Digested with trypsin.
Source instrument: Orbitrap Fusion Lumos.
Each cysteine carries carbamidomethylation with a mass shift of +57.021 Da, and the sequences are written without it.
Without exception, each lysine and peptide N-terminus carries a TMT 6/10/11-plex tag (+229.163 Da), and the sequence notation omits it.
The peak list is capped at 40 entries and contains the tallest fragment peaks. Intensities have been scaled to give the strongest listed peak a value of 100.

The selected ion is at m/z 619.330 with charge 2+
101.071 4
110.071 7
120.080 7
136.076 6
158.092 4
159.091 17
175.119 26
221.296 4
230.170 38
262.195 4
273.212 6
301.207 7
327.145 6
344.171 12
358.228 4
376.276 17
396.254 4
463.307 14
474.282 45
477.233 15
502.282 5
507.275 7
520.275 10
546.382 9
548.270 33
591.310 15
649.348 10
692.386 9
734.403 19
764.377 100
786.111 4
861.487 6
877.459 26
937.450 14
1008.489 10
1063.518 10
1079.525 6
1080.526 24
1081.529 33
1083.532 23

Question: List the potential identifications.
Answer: AGGSFDLWR
Probability correct: 99%

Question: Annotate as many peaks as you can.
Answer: y1+ (175.119) | y3+ (474.282) | y8+ (937.450) | b1+ (301.207) | b2+ (358.228) | b4+ (502.282) | b5+ (649.348) | b6+ (764.377) | b7+ (877.459) | y1-NH3+ (158.092) | y2-NH3+ (344.171) | a1+ (273.212) | F immonium (120.080) | W immonium (159.091) | whole tag (230.170)

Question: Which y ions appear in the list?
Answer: y1, y3 and y8.

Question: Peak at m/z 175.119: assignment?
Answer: At m/z 175.119: y1+, corresponding to the last residue (R), charge 1+.

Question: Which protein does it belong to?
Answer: Synaptogyrin (SYNGR2, A0ABI8A8G6), residues 11 to 19.